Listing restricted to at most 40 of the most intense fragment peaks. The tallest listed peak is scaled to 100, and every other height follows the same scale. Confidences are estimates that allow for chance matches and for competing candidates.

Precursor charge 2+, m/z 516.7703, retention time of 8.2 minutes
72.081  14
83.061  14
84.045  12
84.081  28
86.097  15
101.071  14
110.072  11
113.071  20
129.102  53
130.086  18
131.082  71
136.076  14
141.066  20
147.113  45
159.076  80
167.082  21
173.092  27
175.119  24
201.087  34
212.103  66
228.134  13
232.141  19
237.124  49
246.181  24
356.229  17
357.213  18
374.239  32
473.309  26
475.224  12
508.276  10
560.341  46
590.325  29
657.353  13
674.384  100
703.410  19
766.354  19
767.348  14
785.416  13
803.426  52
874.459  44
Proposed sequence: ASAENSVQVK [high]
Elemental formula: C42H73N13O17
Calculated monoisotopic mass: 1031.5247 Da
Precursor mass error: +1.3 ppm
Share of listed intensity explained: 75%
Cleavages seen: 8 of 9
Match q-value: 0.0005
Measured neutral mass: 1031.526 Da
Residues whose order the peaks leave open: A1-S2
Peak assignments: 72.081: imm(V); 84.045: imm(E-H2O); 84.081: imm(K-NH3); 101.071: imm(Q); 129.102: y1-H2O; 130.086: y1-NH3; 131.082: a2; 141.066: b2-H2O; 147.113: y1; 159.076: b2; 173.092: AE-CO internal; 201.087: AE internal; 212.103: b3-H2O; 228.134: VQ internal; 246.181: y2; 356.229: y3-H2O; 357.213: y3-NH3; 374.239: y3; 473.309: y4; 560.341: y5; 657.353: y6-NH3; 674.384: y6; 785.416: y7-H2O; 803.426: y7; 874.459: y8

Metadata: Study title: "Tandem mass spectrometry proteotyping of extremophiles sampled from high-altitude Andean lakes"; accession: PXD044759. Environmental isolates cultivated from high-altitude Andean lakes were identified by tandem mass spectrometry proteotyping and compared with 16S rRNA gene sequencing. This dataset holds the shotgun proteome of isolate SS13, a potential new genus related to Chromatiaceae/Alteromonadaceae, searched against a Rheinheimera pan-proteome and its own genome-derived database. Recorded for this sample: organism: unclassified Chromatiaceae bacterium; strain: isolate SS13; material: cells. Cleavage enzyme: trypsin. Acquired on Q Exactive HF.